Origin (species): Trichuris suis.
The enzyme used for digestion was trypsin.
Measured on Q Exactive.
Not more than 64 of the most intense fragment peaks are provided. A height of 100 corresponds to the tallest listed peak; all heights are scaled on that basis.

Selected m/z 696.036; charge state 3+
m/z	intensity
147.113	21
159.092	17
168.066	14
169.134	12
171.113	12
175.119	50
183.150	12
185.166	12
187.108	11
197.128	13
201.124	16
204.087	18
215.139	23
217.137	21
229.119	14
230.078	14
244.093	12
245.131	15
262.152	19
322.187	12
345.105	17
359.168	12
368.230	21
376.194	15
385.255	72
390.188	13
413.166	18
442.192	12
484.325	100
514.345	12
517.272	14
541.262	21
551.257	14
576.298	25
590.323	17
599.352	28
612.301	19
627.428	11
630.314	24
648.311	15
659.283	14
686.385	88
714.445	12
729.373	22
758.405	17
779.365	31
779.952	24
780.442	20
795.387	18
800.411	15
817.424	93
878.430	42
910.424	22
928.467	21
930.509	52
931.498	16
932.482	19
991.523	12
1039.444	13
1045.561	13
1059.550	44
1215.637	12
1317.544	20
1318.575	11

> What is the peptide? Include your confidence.
SGVSEVAVAAGVELMSDVPIR
Estimated confidence: firm, 99%
Competing matches: none in contention

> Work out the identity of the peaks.
169.13: VP-CO internal, 171.11: VA internal, 175.12: y1, 187.11: VS internal, 197.13: VP internal, 201.12: EV-CO internal, 217.14: LM-CO internal, 229.12: EV internal, 245.13: LM internal, 368.23: y3-NH3, 385.26: y3, 442.19: b5-H2O, 484.33: y4, 541.26: b6-H2O, 599.35: y5, 612.30: b7-H2O, 630.31: b7, 686.39: y6, 729.37: b8, 800.41: b9, 817.42: y7, 928.47: b11, 930.51: y8, 991.52: y20-NH3^2, 1059.55: y9, 1215.64: y11

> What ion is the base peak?
The annotation at m/z 484.325 is y4, which stands for the last 4 residues (VPIR), charge 1+.

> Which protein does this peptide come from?
acetyl-CoA C-acyltransferase (M513_02620, A0A085MH20), residues 146 to 166.